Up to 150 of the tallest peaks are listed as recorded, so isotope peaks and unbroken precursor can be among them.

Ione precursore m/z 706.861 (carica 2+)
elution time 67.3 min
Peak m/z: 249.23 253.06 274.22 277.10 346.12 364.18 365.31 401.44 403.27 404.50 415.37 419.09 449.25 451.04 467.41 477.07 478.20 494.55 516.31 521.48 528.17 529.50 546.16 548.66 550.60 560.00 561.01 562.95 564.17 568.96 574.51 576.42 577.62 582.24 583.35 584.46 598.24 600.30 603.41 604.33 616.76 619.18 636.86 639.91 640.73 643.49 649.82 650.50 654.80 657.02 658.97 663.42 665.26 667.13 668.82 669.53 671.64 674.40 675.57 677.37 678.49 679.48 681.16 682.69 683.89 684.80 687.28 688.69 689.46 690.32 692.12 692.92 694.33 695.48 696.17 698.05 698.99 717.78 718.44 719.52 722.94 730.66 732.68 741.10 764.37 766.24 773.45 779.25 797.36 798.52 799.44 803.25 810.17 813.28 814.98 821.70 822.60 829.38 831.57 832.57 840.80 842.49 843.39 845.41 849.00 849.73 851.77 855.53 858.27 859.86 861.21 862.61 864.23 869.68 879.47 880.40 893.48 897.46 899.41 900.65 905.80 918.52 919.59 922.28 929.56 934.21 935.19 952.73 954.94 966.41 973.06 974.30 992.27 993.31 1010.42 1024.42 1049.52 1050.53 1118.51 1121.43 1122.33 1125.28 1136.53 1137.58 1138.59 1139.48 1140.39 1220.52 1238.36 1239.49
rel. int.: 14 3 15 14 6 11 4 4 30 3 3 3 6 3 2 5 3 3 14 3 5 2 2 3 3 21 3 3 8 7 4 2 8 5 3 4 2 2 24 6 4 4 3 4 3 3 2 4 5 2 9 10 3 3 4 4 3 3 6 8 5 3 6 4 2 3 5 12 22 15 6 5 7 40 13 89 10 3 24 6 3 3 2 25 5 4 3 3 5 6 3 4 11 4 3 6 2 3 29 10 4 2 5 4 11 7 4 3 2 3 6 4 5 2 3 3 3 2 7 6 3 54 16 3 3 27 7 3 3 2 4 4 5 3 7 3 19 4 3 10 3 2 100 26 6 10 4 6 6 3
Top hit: YLSM(ox)ALDSLEVR
Match confidence: 99%
Intensity explained: 45% | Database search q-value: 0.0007 | Protein match: Aminopeptidase N (A0A8W8MFB7) | Position in protein: 1779-1790 | Stretches of unproven order: Y1-L2, M4-A5, V11-R12
Matched peaks: 249.23 (a2), 274.22 (y2), 277.10 (b2), 364.18 (b3), 365.31 (b3 isotope), 403.27 (y3), 516.31 (y4), 560.00 (y10-H2O++), 582.24 (b5), 603.41 (y5), 604.33 (y5 isotope), 677.37 (b6-H2O), 695.48 (b6), 698.05 (parent-H2O++), 718.44 (y6), 719.52 (y6 isotope), 831.57 (y7), 832.57 (y7 isotope), 897.46 (b8), 1010.42 (b9), 1049.52 (y9), 1050.53 (y9 isotope), 1136.53 (y10), 1137.58 (y10 isotope), 1139.48 (b10), 1140.39 (b10 isotope)

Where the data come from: The origin of the sample is Magallana gigas. Recorded for this sample: material: gill mitochondria. Proteolysis was carried out with trypsin. Dissociation method: CID. Fragment m/z values are accurate only to about 0.5.